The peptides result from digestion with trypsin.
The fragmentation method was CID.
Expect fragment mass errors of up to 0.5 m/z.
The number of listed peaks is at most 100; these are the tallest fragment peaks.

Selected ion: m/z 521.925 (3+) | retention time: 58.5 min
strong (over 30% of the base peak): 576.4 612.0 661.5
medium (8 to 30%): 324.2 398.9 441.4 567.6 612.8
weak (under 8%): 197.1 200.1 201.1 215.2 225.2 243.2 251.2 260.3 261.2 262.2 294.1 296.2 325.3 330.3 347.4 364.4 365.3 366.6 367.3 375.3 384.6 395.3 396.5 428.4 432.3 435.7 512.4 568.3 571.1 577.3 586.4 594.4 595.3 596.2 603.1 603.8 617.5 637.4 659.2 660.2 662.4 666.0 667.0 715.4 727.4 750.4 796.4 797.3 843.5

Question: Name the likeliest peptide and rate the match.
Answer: ELVAQNIHYM[+15.9949]SSR (99%)

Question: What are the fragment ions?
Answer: b2 at 243.2 | y2 at 262.2 | b3-H2O at 324.2 | b4-H2O at 395.3 | y6(2+) at 398.9 | y11(3+) at 441.4 | y9-H2O(2+) or y9-NH3(2+) at 567.6 | y9(2+) at 576.4 | y10(2+) at 612.0 | b6-H2O at 637.4 | y5 at 659.2 | y5 isotope at 660.2 | y11(2+) at 661.5 | y6 at 796.4 | y6 isotope at 797.3

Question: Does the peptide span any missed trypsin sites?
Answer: No missed cleavages.

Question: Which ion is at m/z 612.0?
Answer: You are looking at y10(2+) at m/z 612.0, which corresponds to the last 10 residues (AQNIHYMSSR), charge 2+.